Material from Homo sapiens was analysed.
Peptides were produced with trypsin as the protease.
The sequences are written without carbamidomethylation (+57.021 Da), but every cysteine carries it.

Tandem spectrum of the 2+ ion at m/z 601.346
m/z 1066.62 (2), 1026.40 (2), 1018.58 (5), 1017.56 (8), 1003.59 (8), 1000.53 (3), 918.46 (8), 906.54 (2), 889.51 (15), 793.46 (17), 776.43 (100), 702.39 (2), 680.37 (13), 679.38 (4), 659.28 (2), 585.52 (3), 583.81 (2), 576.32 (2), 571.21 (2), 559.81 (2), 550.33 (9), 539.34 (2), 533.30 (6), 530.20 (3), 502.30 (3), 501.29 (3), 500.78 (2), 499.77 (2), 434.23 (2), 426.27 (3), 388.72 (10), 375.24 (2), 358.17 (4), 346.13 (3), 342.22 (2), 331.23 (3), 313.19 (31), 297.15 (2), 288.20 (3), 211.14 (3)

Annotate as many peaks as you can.
288.20: y2 +LR | 550.33: y4 +VY | 679.38: y5 +E | 776.43: y6 +P | 388.72: y6^2 | 889.51: y7 +I | 1017.56: y8 +Q | 313.19: b3 +ALQ | 426.27: b4 +I | 434.23: y3-17 | 533.30: y4-17 | 1000.53: y8-17 | 500.78: y8-17^2 | 501.29: y8-17^2 13C

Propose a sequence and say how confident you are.
ALQIPEVYLR 0.99

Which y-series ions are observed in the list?
y2, y4, y5, y6, y7 and y8.

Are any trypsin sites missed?
The peptide contains none.

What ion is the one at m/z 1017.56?
At m/z 1017.56 the ion is y8, which denotes the last 8 residues (QIPEVYLR), charge 1+.